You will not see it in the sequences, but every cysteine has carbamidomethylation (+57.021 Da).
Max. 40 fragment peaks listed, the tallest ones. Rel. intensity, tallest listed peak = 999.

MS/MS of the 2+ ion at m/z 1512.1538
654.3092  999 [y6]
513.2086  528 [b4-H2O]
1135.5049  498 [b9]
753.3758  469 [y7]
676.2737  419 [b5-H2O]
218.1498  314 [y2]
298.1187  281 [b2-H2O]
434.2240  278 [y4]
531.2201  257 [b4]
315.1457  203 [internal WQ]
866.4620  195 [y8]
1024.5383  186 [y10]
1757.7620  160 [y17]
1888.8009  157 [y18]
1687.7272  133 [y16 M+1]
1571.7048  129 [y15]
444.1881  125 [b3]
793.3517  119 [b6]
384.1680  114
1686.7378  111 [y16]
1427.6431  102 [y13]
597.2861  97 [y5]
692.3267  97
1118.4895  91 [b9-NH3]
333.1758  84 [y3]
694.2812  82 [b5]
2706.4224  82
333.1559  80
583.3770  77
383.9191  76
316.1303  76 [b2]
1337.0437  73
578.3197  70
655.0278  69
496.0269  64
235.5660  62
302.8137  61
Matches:
  [Acetyl]-SWQSYVDNLMADGSCQDSAIVGYTDAK	secure
Theoretical neutral mass: 3022.2961 Da
Bonds covered: 18 of 26
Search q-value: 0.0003
Taxon: Dicentrarchus labrax
Measured neutral mass: 3022.293 Da
Order not fixed by the main ion series: S1-W2, D7-L9, G13-S14, C15-D17, S18-A19, A26-K27

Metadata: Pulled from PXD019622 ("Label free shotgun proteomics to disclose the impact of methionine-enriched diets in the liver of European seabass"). Sample organism: Dicentrarchus labrax. The sample was digested using trypsin. Instrument used: Q Exactive.